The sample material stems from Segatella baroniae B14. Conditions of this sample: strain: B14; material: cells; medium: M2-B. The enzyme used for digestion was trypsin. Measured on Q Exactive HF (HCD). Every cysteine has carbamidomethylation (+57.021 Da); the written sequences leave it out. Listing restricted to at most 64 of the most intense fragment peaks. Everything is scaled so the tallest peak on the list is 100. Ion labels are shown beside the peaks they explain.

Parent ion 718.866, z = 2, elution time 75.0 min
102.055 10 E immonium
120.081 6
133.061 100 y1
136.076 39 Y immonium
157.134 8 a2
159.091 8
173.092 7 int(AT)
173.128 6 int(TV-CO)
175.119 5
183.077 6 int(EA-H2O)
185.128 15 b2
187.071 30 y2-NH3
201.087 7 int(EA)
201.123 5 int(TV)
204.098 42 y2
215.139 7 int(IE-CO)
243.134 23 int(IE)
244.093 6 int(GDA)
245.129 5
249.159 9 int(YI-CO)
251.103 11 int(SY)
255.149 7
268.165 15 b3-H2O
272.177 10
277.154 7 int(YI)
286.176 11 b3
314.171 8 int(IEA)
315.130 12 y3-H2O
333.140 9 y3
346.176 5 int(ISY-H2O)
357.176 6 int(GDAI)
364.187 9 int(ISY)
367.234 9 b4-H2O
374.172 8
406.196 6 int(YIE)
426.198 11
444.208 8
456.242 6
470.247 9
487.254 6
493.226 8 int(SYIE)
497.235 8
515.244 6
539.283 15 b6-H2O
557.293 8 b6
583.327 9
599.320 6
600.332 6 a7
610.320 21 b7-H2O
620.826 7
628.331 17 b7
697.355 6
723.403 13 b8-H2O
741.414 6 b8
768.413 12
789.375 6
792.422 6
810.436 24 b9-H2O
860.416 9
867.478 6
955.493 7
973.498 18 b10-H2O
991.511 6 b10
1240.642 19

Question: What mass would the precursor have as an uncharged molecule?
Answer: The m/z less the proton mass (1.00728), all multiplied by 2, is 1435.717 Da.

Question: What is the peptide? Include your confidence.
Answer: {"IATVGDAISYIEAN": 0.99}

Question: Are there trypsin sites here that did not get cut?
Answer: None.